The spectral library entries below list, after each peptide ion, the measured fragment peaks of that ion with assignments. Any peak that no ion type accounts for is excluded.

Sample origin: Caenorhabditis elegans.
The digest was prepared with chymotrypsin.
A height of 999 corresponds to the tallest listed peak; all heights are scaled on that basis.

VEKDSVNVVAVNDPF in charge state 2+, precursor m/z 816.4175
<peaks>
- 143.118:46 (VA-CO internal)
- 166.086:52 (y1+)
- 171.113:51 (VA internal)
- 185.092:67 (DP-CO internal)
- 201.123:34 (a2+)
- 213.087:32 (DP internal)
- 214.118:59 (VN internal)
- 230.078:41 (ND internal)
- 244.130:34 (KD internal)
- 263.139:999 (y2+)
- 313.187:43 (VNV internal)
- 329.146:62 (VND internal)
- 378.166:109 (y3+)
- 384.225:42 (NVVA internal)
- 400.182:45 (AVND internal)
- 472.240:53 (b4+)
- 559.268:35 (b5+)
- 640.333:41 (b6-H2O+)
- 755.360:47 (b7-NH3+)
- 772.385:116 (b7+)
- 854.431:49 (b8-NH3+)
- 871.454:140 (b8+)
- 953.486:34 (b9-NH3+)
- 970.520:51 (b9+)
- 1041.564:42 (b10+)
</peaks>
Estimated confidence: firm, 99%

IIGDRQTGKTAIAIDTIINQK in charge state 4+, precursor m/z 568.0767
<peaks>
- 199.181:635 (a2+)
- 227.176:185 (b2+)
- 258.145:250 (y2-NH3+)
- 275.171:132 (y2+)
- 372.189:220 (y3-NH3+)
- 389.215:544 (y3+)
- 485.273:130 (b9++)
- 502.299:999 (y4+)
- 615.383:315 (y5+)
- 716.429:303 (y6+)
- 813.446:166 (y7-H2O+)
- 831.456:396 (y7+)
- 969.545:151 (b9+)
- 1113.638:192 (a11+)
- 1123.622:137 (b11-H2O+)
- 1141.633:314 (b11+)
- 1226.720:130 (a12+)
- 1254.716:147 (b12+)
- 1297.759:220 (a13+)
- 1307.741:110 (b13-H2O+)
- 1325.754:240 (b13+)
- 1553.865:176 (b15+)
</peaks>
Estimated confidence: firm, 98%